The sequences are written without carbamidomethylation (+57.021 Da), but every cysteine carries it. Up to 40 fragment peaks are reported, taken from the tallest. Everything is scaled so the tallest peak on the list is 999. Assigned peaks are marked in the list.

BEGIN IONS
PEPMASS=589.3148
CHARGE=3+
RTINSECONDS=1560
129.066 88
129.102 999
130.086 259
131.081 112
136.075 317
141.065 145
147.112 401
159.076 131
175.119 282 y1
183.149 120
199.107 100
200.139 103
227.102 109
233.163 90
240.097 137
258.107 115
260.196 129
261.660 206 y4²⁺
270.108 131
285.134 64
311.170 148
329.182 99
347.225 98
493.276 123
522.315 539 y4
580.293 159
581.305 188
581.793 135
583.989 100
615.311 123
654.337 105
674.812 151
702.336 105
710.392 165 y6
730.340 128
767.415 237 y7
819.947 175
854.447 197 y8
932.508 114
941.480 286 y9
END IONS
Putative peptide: TKHFTPLSSGSTPLHR
Posterior probability: 0.90
Chemical formula: C78H124N24O23
Matched intensity: 26%
Bond coverage: 6 of 15
Protein match: Uncharacterized protein (A0A7M6UL74)
Species: Nasonia vitripennis
Observed mass: 1764.923 Da

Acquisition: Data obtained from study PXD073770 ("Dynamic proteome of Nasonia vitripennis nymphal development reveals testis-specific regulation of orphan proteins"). The biological source of the sample is Nasonia vitripennis. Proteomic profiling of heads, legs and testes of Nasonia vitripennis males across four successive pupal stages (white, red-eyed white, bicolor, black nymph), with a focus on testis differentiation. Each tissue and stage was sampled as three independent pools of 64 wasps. Peptides were generated by digestion with trypsin. Mass spectrometer: Q Exactive HF.